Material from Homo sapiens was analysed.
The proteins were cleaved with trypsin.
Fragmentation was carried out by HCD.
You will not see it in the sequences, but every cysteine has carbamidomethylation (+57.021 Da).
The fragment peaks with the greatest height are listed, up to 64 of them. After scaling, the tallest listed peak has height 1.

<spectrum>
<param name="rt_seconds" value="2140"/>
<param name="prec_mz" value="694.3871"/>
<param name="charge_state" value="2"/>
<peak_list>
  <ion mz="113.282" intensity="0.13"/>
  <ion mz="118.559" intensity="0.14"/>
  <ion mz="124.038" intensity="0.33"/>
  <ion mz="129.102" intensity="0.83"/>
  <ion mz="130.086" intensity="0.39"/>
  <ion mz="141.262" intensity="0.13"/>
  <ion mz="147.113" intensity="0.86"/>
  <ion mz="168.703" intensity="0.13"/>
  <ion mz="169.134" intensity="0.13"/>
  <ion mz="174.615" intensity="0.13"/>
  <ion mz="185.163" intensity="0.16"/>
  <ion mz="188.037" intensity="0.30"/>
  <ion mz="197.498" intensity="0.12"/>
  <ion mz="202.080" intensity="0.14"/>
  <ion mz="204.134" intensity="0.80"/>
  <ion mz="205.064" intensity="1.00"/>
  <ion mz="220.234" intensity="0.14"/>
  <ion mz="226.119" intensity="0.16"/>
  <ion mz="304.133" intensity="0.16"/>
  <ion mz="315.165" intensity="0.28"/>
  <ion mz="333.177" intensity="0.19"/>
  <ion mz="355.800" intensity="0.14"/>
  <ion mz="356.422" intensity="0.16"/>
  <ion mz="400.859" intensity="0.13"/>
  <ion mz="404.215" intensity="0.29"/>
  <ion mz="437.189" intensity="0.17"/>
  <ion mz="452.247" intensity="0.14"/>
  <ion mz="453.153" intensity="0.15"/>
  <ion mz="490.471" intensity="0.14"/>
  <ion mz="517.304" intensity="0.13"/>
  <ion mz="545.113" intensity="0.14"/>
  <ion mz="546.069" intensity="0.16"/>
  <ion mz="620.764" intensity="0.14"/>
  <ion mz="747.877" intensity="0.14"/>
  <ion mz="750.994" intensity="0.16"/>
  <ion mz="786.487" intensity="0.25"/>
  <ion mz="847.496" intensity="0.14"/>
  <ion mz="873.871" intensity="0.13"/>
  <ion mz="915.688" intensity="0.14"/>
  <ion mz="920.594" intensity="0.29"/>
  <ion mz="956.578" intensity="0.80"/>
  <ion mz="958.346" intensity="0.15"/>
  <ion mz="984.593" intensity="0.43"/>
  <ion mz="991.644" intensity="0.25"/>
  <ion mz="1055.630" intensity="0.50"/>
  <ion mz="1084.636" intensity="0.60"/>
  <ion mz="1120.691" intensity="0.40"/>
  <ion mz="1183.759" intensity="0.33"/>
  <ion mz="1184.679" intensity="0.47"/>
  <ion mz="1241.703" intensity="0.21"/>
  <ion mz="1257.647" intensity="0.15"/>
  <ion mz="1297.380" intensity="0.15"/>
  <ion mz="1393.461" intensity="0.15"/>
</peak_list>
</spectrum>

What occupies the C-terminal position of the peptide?
It is lysine (K).

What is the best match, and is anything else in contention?
#1 GM[+15.9949]VQAVRLIAEGK: 0.99

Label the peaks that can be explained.
205.064 b2; 147.113 y1; 129.102 y1-H2O; 956.578 y9; 204.134 y2; 1084.636 y10; 130.086 y1-NH3; 404.215 y4; 315.165 y3-H2O; 786.487 y7; 333.177 y3; 304.133 b3; 517.304 y5

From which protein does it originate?
Cytosolic 10-formyltetrahydrofolate dehydrogenase (ALDH1L1, O75891), residues 175 to 187.

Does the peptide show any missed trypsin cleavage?
1 altogether: after R7.